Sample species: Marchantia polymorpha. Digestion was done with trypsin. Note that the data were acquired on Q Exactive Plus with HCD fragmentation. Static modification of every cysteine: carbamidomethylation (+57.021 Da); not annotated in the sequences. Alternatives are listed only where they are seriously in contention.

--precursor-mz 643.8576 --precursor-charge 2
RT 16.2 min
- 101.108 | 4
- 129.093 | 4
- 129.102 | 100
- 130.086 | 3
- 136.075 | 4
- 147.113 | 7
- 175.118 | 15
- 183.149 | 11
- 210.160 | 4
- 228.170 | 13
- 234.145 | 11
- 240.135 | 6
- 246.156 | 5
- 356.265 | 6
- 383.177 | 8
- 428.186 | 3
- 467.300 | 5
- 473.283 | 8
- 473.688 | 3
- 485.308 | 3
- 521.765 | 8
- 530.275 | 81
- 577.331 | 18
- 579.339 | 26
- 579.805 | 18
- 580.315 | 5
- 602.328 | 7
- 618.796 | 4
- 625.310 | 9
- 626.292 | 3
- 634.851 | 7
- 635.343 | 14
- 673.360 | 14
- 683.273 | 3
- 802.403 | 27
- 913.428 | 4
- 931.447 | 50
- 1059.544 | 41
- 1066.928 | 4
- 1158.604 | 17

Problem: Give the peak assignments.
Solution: y1 (175.118), y2 (246.156), y4 (473.283), y5 (602.328), y6 (673.360), y7 (802.403), y8 (931.447), y9 (1059.544), y9^2+ (530.275), y10 (1158.604), y10^2+ (579.805), b2 (228.170), b3 (356.265), b4 (485.308), y8-H2O (913.428), y9-NH3^2+ (521.765), b2-H2O (210.160), b4-H2O (467.300), a1 (101.108), p-H2O^2+ (634.851), p-NH3^2+ (635.343)

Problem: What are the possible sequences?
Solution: KVKEEAENIAR - high

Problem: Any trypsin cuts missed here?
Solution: 2, C-terminal to K1 and K3.

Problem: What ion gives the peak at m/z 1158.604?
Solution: m/z 1158.604: y10, the last 10 residues (VKEEAENIAR), charge 1+.